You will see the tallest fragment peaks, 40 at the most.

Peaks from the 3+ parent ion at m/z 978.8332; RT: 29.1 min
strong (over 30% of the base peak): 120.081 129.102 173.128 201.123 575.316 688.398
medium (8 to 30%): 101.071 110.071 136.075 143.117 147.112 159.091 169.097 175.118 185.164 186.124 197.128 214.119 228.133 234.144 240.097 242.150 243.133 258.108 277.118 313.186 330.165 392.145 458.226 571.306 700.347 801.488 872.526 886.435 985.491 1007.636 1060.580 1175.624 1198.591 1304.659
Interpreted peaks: 147.112: y1 +K, 234.144: y2 +S, 575.316: y5 +NNL, 688.398: y6 +I, 801.488: y7 +L, 872.526: y8 +A, 1060.580: y10 +ST, 1175.624: y11 +D, 1304.659: y12 +E, 201.123: b2 +SL, 330.165: b3 +E, 458.226: b4 +Q, 571.306: b5 +I, 700.347: b6 +E, 886.435: b7 +W, 985.491: b8 +V, 1198.591: b10 +NV, 129.102: y1-H2O, 173.128: a2, 186.124: int. VN-CO, 214.119: int. VN, 228.133: int. IN, 240.097: int. EQ-H2O, 242.150: int. QI, 243.133: int. LE, 258.108: int. EQ, 277.118: int. EF, 313.186: int. VNV, 392.145: int. FED, 101.071: Imm-Q, 120.081: Imm-F, 159.091: Imm-W
Call: SLEQIEWVNVVGEFEDSTALINNLSK - 90%
PTMs: none
Molecular formula: C130H204N32O45
Calculated mass: 2933.4658 Da
Precursor error: +4.1 ppm
Explained intensity: 85%
Bonds covered: 17 of 25
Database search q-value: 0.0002
Residues whose order the peaks leave open: S1-L2, N9-V10, V11-F14, S17-T18, N22-L24

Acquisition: Cleaved with trypsin. The mass spectrometer used was Q Exactive HF, with HCD as the fragmentation method.